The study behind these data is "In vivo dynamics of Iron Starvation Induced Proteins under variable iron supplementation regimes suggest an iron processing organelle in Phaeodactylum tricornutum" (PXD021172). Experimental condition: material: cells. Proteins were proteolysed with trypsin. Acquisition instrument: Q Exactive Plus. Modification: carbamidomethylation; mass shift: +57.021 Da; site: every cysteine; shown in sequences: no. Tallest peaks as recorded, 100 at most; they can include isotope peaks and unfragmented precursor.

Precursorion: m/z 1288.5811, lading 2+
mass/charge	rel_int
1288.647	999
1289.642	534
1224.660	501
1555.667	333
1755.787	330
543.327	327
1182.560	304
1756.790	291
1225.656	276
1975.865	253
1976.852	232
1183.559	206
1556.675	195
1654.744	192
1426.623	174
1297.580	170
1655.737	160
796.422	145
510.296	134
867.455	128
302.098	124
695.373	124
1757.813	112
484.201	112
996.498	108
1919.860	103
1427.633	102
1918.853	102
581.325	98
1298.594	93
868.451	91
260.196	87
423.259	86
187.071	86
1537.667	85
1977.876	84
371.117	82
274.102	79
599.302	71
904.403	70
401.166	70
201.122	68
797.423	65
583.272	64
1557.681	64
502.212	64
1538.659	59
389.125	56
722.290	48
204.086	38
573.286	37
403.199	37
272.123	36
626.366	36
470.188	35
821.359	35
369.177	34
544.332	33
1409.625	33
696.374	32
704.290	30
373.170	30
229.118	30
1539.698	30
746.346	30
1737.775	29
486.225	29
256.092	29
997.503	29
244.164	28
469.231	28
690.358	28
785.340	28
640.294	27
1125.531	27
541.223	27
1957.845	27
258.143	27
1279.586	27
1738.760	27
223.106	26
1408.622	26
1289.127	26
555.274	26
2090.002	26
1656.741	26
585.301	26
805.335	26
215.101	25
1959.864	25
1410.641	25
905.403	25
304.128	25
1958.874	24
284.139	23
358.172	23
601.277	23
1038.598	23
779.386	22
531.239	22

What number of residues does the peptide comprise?
A total of 24 residues.

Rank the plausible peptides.
VDGESLGYTVEEDGEEATNASYIK
Posterior probability: 0.99

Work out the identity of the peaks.
internal GE: 187.071
internal SL: 201.122
b2: 215.101
internal VE: 229.118
internal GES-18: 256.092
internal SLG: 258.143
y2: 260.196
b3: 272.123
internal GES: 274.102
internal DGE: 302.098
internal ATNA: 358.172
a4: 373.170
b4: 401.166
y3: 423.259
b5-18: 470.188
y4: 510.296
a6: 573.286
y5: 581.325
b6-18: 583.272
b6: 601.277
b7-18: 640.294
y6: 695.373
y6 M+1: 696.374
y7-17: 779.386
y7: 796.422
y7 M+1: 797.423
b8: 821.359
y8: 867.455
b9-18: 904.403
b9-18 M+1: 905.403
y9: 996.498
y9 M+1: 997.503
y10: 1125.531
y11: 1182.560
y11 M+1: 1183.559
b12: 1279.586
y12: 1297.580
y12 M+1: 1298.594
y13-18: 1408.622
y13-17: 1409.625
y13-17 M+1: 1410.641
y13: 1426.623
y13 M+1: 1427.633
y14-18: 1537.667
y14-18 M+1: 1538.659
y14: 1555.667
y14 M+1: 1556.675
y14 M+2: 1557.681
y15: 1654.744
y15 M+1: 1655.737
y15 M+2: 1656.741
y16-18: 1737.775
y16: 1755.787
y16 M+1: 1756.790
y17: 1918.853
y17 M+1: 1919.860
y18-18: 1957.845
y18-17: 1958.874
y18-17 M+1: 1959.864
y18: 1975.865
y18 M+1: 1976.852

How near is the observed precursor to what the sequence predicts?
The theoretical value, m/z 1288.5798, yields a relative error of +1.0 ppm.